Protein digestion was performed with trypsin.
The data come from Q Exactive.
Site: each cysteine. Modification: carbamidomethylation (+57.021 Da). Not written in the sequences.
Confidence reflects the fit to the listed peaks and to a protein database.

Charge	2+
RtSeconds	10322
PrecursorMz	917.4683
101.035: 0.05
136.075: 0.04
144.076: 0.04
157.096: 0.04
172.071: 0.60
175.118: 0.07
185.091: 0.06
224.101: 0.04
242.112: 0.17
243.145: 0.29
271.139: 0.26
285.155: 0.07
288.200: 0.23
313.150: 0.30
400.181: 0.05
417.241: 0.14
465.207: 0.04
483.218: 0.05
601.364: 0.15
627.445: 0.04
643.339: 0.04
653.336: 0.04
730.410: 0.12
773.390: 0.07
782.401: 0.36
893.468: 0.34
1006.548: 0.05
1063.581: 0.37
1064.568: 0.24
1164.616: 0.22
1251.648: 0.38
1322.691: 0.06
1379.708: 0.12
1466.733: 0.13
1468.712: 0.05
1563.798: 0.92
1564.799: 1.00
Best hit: [Carbamyl]-GAVPSGASTGIYEALELR
Certainty: 0.85
Theoretical neutral mass: 1832.9268 Da; Mass error: -2.6 ppm; Backbone bonds with an ion: 16 of 17; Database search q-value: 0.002
Annotated peaks: 101.04 = b1, 136.08 = Y immonium, 144.08 = a2, 157.10 = internal PS-CO, 172.07 = b2, 175.12 = y1, 185.09 = internal PS, 224.10 = internal PSG-H2O, 242.11 = internal PSG, 243.15 = a3, 271.14 = b3, 288.20 = y2, 313.15 = internal PSGA, 400.18 = internal PSGAS, 417.24 = y3, 601.36 = y5, 653.34 = y12-NH3++, 730.41 = y6, 773.39 = y15-H2O++, 782.40 = y15++, 893.47 = y7, 1006.55 = y8, 1063.58 = y9, 1164.62 = y10, 1251.65 = y11, 1322.69 = y12, 1379.71 = y13, 1466.73 = y14, 1563.80 = y15, 1564.80 = y15 isotope